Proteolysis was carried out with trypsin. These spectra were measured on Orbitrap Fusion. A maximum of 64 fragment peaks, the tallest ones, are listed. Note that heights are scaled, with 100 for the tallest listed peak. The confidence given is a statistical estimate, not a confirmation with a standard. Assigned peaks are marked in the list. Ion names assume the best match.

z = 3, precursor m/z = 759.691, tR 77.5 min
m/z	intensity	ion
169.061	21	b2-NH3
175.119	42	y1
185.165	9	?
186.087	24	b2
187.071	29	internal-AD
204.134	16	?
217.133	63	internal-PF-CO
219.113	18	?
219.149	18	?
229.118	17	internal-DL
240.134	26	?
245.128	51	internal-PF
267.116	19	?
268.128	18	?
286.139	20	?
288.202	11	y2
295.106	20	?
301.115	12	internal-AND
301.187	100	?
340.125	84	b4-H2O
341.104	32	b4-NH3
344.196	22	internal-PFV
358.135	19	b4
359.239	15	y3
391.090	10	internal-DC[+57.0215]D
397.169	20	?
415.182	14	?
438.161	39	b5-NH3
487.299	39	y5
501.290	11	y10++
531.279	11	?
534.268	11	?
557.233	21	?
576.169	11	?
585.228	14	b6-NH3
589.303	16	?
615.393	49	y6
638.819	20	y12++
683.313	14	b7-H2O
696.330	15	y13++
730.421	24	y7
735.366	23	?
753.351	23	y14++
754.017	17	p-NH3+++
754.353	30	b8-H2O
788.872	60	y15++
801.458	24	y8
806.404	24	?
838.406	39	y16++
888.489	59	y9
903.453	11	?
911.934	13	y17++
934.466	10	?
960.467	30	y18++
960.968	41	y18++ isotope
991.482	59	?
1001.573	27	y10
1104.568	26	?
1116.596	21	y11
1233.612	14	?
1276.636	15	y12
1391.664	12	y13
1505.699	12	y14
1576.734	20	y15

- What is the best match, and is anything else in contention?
  QGGDPFVANDC[+57.0215]DLSADKGAAIR 0.99